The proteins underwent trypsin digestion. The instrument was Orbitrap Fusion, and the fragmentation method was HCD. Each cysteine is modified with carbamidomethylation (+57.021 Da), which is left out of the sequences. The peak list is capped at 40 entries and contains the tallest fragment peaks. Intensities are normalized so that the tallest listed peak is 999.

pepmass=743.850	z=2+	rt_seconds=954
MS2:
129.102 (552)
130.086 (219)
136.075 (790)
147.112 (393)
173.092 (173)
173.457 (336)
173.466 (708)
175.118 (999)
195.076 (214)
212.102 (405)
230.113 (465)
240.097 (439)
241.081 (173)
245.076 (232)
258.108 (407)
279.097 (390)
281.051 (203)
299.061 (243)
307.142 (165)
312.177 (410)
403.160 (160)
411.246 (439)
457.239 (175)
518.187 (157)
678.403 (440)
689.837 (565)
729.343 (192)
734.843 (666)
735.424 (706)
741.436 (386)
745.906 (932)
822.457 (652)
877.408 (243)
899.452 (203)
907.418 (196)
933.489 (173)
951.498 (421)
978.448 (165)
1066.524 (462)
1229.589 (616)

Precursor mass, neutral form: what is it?
1485.685 Da, found by subtracting 1.00728 from the m/z and multiplying the difference by 2.

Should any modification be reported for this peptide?
No reportable modification.

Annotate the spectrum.
y1 +R = 175.118, y2 +H = 312.177, y3 +V = 411.246, y8 = 822.457, y9 +E = 951.498, y10 +D = 1066.524, y11 +Y = 1229.589, b2 +QE = 258.108, y9-H2O = 933.489, b2-H2O = 240.097, b2-NH3 = 241.081, b3-H2O = 403.160, b4-H2O = 518.187, a2 = 230.113, p-H2O++ = 734.843, int GGP = 212.102, int DE = 245.076, int YD = 279.097, immonium Y = 136.075

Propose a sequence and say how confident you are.
QEYDEGGPSIVHR
Probability correct: 99%